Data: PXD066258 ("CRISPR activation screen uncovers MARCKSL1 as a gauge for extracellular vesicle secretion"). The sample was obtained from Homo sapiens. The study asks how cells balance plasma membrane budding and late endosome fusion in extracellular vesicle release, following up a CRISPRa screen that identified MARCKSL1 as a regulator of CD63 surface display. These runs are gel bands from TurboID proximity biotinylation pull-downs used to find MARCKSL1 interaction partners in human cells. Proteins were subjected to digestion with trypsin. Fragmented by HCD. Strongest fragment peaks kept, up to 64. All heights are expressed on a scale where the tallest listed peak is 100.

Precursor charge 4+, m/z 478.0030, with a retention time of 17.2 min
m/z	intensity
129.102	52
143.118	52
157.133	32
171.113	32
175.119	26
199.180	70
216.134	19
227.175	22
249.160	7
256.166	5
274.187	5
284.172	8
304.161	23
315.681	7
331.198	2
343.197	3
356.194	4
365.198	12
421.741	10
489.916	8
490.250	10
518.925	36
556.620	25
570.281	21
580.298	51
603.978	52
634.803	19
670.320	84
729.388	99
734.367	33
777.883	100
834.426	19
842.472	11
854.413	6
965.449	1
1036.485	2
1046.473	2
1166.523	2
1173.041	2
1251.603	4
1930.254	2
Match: VAALSKAEERHGNIEER
Conf.: very high
PTMs: none
Calculated monoisotopic mass: 1907.9813 Da
Share of listed intensity explained: 64%
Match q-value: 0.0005
Organism: Homo sapiens
Neutral mass: 1907.983 Da
Order not shown by the fragments: E9-R10, H11-E15
Peak assignments:
mz,ion
175.12,y1
304.16,y2
854.41,y7
570.28,y9(2+)
634.80,y10(2+)
670.32,y11(2+)
734.37,y12(2+)
489.92,y12(3+)
777.88,y13(2+)
518.93,y13(3+)
834.43,y14(2+)
556.62,y14(3+)
580.30,y15(3+)
603.98,y16(3+)
171.11,b2
143.12,a2
216.13,int SK
256.17,int AAL
343.20,int AALS
490.25,y12(3+)+i